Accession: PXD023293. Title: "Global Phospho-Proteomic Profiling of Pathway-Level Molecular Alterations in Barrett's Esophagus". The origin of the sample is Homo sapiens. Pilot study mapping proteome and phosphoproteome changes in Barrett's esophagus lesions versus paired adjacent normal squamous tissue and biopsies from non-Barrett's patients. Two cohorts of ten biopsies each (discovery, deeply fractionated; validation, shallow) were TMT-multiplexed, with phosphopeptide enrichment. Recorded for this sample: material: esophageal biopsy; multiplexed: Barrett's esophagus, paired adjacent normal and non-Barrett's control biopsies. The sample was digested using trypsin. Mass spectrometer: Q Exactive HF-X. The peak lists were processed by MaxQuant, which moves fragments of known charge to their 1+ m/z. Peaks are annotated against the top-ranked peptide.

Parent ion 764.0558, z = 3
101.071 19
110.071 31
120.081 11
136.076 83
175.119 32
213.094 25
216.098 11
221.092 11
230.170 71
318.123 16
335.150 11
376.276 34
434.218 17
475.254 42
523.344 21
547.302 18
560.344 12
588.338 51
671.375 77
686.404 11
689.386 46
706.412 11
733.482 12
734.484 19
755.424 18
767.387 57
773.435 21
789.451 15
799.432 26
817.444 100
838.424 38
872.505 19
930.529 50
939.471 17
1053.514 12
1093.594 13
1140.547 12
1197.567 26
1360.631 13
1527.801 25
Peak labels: {"175.119": "y1", "335.150": "y2", "434.218": "y3", "547.302": "y4", "767.387": "y6", "838.424": "y7", "939.471": "y8", "1053.514": "y9", "1140.547": "y10", "1197.567": "y11", "1360.631": "y12", "475.254": "b2", "588.338": "b3", "689.386": "b4", "817.444": "b5", "930.529": "b6", "1093.594": "b7", "318.123": "y2-NH3", "671.375": "b4-H2O", "799.432": "b5-H2O", "560.344": "a3", "789.451": "a5", "216.098": "NT internal", "221.092": "YG internal", "101.071": "immonium Q", "136.076": "immonium Y", "230.170": "whole tag"}
Sequences that fit:
#1 [+229.1629]-MNLTQLYGSNTAGYIVC[+57.0215]R	0.99
Molecular formula: C96[13C]4H161N26[15N]O30S2; Precursor mass error: +0.3 ppm; Backbone bonds with an ion: 15 of 17; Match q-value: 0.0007; Source protein: Nuclear pore complex protein Nup160 (NUP160, Q12769); Species: Homo sapiens